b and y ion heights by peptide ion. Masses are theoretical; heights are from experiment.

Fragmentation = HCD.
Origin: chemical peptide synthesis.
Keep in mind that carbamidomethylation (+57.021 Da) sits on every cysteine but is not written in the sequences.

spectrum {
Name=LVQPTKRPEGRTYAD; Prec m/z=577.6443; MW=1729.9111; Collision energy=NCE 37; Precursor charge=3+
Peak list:
pk 134.0448 3 (y1)
pk 205.0819 2 (y2)
pk 213.1598 10 (b2)
pk 341.2183 3 (b3)
pk 454.7090 1 (y8++)
pk 532.7596 3 (y9++)
pk 596.8071 4 (y10++)
pk 647.3309 8 (y11++)
pk 682.3155 4 (y6)
pk 695.8573 100 (y12++)
pk 759.8866 39 (y13++)
pk 809.4208 14 (y14++)
pk 908.4108 10 (y8)
}

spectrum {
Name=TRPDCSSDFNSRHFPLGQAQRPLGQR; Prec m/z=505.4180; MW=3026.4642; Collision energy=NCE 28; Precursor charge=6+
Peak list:
pk 175.1190 7 (y1)
pk 258.1561 20 (b2)
pk 315.6368 10 (b5++)
pk 359.1529 4 (b6++)
pk 427.7514 11 (y7++)
pk 440.9214 32 (y12+++)
pk 463.2700 33 (y8++)
pk 470.2358 36 (b4)
pk 489.9442 11 (y13+++)
pk 527.2993 19 (y9++)
pk 555.8100 100 (y10++)
pk 570.3358 6 (y5)
pk 612.3520 22 (y11++)
pk 630.2664 13 (b5)
pk 660.8784 75 (y12++)
pk 703.7120 7 (y18+++)
pk 742.0543 19 (y19+++)
pk 771.0649 6 (y20+++)
pk 780.8340 7 (b13++)
}

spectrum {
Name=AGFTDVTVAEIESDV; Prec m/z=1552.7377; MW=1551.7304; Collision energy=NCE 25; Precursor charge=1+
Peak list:
pk 492.2089 29 (b5)
pk 692.3250 27 (b7)
pk 791.3934 93 (b8)
pk 862.4305 72 (b9)
pk 991.4731 85 (b10)
pk 1104.5571 100 (b11)
pk 1233.5997 58 (b12)
}

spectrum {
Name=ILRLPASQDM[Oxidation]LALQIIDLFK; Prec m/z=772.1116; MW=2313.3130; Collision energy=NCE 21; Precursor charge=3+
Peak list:
pk 147.1128 58 (y1)
pk 227.1754 11 (b2)
pk 294.1812 49 (y2)
pk 383.2765 18 (b3)
pk 407.2653 20 (y3)
pk 438.7631 13 (y7++)
pk 440.2742 8 (b8++)
pk 495.3051 19 (y8++)
pk 497.7876 33 (b9++)
pk 522.2922 76 (y4)
pk 530.8237 8 (y9++)
pk 571.3054 90 (b10++)
pk 587.3657 6 (y10++)
pk 593.4133 2 (b5)
pk 627.8474 69 (b11++)
pk 635.3763 68 (y5)
pk 660.8834 8 (y11++)
pk 663.3659 100 (b12++)
pk 718.3969 4 (y12++)
pk 719.9080 37 (b13++)
pk 748.4603 63 (y6)
pk 782.4262 4 (y13++)
pk 783.9373 26 (b14++)
pk 840.4793 13 (b15++)
pk 876.5189 69 (y7)
pk 879.5411 20 (b8)
pk 909.9871 4 (y16++)
pk 954.5348 4 (b17++)
pk 989.6030 72 (y8)
pk 994.5680 12 (b9)
pk 1044.5797 4 (y18++)
pk 1060.6401 51 (y9)
pk 1141.6034 9 (b10)
pk 1173.7241 14 (y10)
pk 1254.6875 3 (b11)
pk 1325.7246 7 (b12)
pk 1435.7865 2 (y12)
pk 1438.8086 5 (b13)
}

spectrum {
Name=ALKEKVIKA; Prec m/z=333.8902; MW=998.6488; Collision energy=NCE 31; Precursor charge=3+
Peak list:
pk 185.1284 9 (b2)
pk 218.1499 100 (y2)
pk 313.2234 4 (b3)
pk 331.2340 42 (y3)
pk 335.2183 8 (b6++)
pk 408.2711 29 (y7++)
pk 430.3024 18 (y4)
pk 442.2660 10 (b4)
pk 464.8131 15 (y8++)
pk 558.3973 23 (y5)
pk 669.4294 10 (b6)
pk 687.4399 27 (y6)
pk 815.5349 9 (y7)
}

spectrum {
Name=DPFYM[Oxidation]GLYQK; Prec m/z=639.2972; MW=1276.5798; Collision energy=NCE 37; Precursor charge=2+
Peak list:
pk 147.1128 35 (y1)
pk 213.0870 100 (b2)
pk 275.1714 37 (y2)
pk 360.1554 67 (b3)
pk 438.2347 74 (y3)
pk 459.7231 2 (y7++)
pk 523.2188 10 (b4)
pk 551.3188 11 (y4)
pk 581.7837 5 (y9++)
pk 608.3402 60 (y5)
pk 670.2542 4 (b5)
pk 755.3756 35 (y6)
pk 840.3597 8 (b7)
pk 918.4390 30 (y7)
pk 1003.4230 2 (b8)
pk 1065.5073 14 (y8)
}

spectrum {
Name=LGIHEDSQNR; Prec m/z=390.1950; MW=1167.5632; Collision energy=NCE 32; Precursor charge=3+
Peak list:
pk 171.1128 4 (b2)
pk 175.1190 10 (y1)
pk 211.1315 1 (b4++)
pk 289.1619 10 (y2)
pk 333.1663 1 (b6++)
pk 376.6823 1 (b7++)
pk 417.2205 6 (y3)
pk 421.2558 1 (b4)
pk 443.1941 100 (y7++)
pk 499.7361 3 (y8++)
pk 504.2525 34 (y4)
pk 528.2469 15 (y9++)
pk 550.2984 1 (b5)
pk 619.2794 36 (y5)
pk 665.3253 1 (b6)
pk 748.3220 57 (y6)
pk 752.3574 1 (b7)
pk 885.3809 13 (y7)
}